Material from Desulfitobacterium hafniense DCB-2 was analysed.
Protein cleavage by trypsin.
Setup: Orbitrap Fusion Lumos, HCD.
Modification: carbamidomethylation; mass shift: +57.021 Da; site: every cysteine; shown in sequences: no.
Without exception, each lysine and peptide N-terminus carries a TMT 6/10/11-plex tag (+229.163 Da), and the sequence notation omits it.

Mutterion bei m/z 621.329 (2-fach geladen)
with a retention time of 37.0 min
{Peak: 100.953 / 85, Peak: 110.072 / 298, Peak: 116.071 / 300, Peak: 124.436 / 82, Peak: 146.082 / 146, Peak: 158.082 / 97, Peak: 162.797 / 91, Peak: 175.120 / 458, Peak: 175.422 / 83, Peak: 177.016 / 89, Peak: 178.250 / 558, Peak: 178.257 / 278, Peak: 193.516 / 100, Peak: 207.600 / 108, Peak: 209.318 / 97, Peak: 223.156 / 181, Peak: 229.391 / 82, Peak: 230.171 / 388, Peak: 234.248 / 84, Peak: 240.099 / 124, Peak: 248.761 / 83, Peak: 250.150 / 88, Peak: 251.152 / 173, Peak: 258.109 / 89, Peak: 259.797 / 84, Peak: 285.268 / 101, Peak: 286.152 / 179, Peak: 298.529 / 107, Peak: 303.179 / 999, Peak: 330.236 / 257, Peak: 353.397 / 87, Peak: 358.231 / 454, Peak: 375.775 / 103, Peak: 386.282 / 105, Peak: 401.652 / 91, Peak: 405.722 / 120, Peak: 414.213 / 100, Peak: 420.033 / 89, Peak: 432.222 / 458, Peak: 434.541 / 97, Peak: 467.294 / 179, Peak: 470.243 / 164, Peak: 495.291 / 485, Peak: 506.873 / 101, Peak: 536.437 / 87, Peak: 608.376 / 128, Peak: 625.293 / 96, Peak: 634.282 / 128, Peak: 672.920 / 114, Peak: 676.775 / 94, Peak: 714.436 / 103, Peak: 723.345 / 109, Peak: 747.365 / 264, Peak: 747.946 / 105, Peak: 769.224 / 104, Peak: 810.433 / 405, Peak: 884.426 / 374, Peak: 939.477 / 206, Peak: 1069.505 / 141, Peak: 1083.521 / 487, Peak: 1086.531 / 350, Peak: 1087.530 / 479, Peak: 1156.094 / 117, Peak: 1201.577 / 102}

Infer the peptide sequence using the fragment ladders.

The precursor at m/z 621.329 with charge 2+ has a neutral mass of 1240.643 Da.

y ladder, starting at 19.018 for water plus a proton, read from the C-terminus:
y1 175.120: +156.102 = R
y2 303.179: +128.059 = Q
y3 432.222: +129.043 = E
y5 634.282: +202.060 = maybe A + M, or D + S; order not shown
y6 747.365: +113.083 = L/I
y7 884.426: +137.061 = H
Mass difference, last y ion to MH+: 357.22 = Q with the terminal +229.16

b fragments, read from the N-terminus, starting with one proton (1.007):
b1 358.231: +357.224 = Q with the terminal +229.16
b2 495.291: +137.060 = H
b3 608.376: +113.085 = L/I
b5 810.433: +202.057 = maybe D + S; order not shown
b6 939.477: +129.044 = E
From the last b ion to the whole peptide (MH+ - H2O): 284.16 = maybe Q + R; order not shown

Reading, N- to C-terminus: QHL[202.057 Da]EQR (unresolved stretches are given as masses). Read L as L or I.

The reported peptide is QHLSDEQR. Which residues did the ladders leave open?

202.057 = SD (calculated 202.059)
Calculated mass 1240.636 Da; observed 1240.643 Da.

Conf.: 99%
Matched peaks:
| m/z | ion |
|---|---|
| 175.120 | y1 |
| 303.179 | y2 |
| 432.222 | y3 |
| 634.282 | y5 |
| 747.365 | y6 |
| 884.426 | y7 |
| 358.231 | b1 |
| 495.291 | b2 |
| 608.376 | b3 |
| 810.433 | b5 |
| 405.722 | b5 2+ |
| 939.477 | b6 |
| 470.243 | b6 2+ |
| 286.152 | y2-NH3 |
| 414.213 | y3-H2O |
| 330.236 | a1 |
| 467.294 | a2 |
| 223.156 | internal HL-CO |
| 240.099 | internal EQ-H2O |
| 251.152 | internal HL |
| 258.109 | internal EQ |
| 110.072 | imm(H) |
| 230.171 | intact tag |